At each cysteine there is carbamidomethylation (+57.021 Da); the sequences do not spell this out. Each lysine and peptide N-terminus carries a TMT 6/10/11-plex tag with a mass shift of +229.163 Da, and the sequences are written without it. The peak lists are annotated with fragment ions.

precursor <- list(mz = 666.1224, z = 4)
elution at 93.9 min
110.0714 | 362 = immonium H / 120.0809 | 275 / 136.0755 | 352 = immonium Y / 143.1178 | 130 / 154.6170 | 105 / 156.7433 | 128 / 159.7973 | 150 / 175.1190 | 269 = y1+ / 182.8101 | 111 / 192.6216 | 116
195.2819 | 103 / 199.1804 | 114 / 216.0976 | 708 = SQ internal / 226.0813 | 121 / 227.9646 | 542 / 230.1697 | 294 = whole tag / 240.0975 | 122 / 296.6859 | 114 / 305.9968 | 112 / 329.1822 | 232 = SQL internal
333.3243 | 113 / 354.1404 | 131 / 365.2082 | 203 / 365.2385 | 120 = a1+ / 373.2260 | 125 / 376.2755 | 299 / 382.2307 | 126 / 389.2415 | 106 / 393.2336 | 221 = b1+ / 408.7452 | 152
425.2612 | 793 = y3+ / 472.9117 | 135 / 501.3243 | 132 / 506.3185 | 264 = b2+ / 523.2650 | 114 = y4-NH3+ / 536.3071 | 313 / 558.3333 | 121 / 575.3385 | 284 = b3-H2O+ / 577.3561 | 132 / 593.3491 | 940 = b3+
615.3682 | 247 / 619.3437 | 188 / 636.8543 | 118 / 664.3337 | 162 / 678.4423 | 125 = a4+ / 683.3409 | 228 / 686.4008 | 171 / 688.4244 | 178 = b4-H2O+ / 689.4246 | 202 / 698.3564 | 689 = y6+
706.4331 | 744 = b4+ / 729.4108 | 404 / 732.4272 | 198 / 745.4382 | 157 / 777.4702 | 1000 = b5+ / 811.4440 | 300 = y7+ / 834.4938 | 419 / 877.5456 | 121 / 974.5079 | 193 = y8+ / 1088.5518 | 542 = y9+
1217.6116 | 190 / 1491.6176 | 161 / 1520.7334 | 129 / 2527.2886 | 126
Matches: {"YLSIAVSQLIQQNYISADHLR": "99%"}
Modifications: only the fixed ones
Chemical formula: C117[13C]4H194N31[15N]O35
Calculated monoisotopic mass: 2660.4489 Da
Explained intensity: 54%
Backbone bonds with an ion: 11 of 20
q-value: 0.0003
Residues the ladder does not order: V6-Q12, S16-D18, H19-L20

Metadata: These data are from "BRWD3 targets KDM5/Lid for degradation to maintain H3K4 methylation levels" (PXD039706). The sample under study is from Drosophila melanogaster. Sample details: material: embryos; time: 18-24 h after egg laying; extract: anti-HA immunoprecipitation; mixed conditions: BRWD3-HA IP and Oregon-R control IP, 3 replicates each. Digestion protease: trypsin. Peptides were fragmented with HCD and the spectra were recorded on Orbitrap Fusion.